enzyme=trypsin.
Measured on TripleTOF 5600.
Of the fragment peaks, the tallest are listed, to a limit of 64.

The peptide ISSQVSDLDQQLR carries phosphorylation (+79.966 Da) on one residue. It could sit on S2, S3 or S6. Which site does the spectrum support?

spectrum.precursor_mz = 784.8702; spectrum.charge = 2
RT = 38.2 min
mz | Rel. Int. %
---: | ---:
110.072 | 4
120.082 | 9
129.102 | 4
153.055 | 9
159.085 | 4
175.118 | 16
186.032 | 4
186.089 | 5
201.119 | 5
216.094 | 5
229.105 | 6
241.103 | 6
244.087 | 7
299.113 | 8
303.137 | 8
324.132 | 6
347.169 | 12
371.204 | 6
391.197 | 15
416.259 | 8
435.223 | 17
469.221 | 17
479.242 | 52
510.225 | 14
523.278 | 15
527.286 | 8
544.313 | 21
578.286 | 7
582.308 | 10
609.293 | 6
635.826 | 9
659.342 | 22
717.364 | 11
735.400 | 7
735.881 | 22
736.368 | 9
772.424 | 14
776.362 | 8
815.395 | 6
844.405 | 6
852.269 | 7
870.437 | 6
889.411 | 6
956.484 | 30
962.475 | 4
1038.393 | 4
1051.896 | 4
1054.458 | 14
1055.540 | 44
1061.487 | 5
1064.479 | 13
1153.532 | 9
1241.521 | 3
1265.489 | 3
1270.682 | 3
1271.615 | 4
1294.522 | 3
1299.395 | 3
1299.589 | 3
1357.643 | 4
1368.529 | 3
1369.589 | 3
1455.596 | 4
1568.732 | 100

The modification is on S6: ISSQVS[Phospho]DLDQQLR. It is S6, and not S3, that fits y8 at 1054.458 and y9 at 1153.532. The ion evidence from b2 at 201.119, y8 at 1054.458 and y9 at 1153.532 matches a modified S6 and not a modification on S2.

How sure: 0.99
Peaks accounted for:
175.118: y1
201.119: b2
416.259: y3
435.223: y7-18^2+
527.286: y4-17
544.313: y4
635.826: y11-98^2+
659.342: y5
735.881: parent-98^2+
772.424: y6
776.362: parent-17^2+
870.437: y7-17
956.484: y8-98
1054.458: y8
1055.540: y9-98
1153.532: y9
1357.643: y12-98
1568.732: parent